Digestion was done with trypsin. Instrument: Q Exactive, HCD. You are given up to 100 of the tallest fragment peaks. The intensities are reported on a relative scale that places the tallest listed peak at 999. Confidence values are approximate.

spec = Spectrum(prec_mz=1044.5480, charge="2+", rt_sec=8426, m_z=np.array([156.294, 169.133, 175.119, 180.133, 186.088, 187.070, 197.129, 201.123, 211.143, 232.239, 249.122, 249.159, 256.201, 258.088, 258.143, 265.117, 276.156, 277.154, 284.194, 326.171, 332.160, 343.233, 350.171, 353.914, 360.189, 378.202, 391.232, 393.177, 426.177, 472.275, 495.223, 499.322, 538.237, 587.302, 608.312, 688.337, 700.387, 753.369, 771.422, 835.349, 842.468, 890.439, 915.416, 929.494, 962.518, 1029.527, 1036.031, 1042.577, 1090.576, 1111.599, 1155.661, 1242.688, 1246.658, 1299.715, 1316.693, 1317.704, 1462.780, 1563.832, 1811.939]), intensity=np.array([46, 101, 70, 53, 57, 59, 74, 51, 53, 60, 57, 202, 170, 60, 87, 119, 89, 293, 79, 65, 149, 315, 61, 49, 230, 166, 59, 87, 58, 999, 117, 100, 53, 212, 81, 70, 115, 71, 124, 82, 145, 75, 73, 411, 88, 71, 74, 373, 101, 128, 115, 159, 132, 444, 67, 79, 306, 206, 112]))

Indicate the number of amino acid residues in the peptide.
19 residues.

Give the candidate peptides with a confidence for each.
LYTFTYGSLISAAIDPVEK
Estimated confidence: confident, 99%
Runners-up: none

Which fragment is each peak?
169.133	internal PV-CO
197.129	internal PV
201.123	internal SL
249.122	internal TF
249.159	a2
258.143	y2-H2O
265.117	internal YT
276.156	y2
277.154	b2
326.171	internal IDP
332.160	internal TFT-H2O
350.171	internal TFT
360.189	b3-H2O
378.202	b3
472.275	y4
587.302	y5
608.312	b5-H2O
700.387	y6
771.422	y7
842.468	y8
915.416	b8-H2O
929.494	y9
1036.031	parent-NH3²⁺
1042.577	y10
1155.661	y11
1242.688	y12
1299.715	y13
1462.780	y14
1563.832	y15
1811.939	y17

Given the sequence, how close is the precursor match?
The mass error is -0.6 ppm, as the calculated m/z is 1044.5486.

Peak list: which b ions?
b2 and b3.

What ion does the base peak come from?
m/z: 472.275 | Ion: y4 | Description: the last 4 residues (PVEK), charge 1+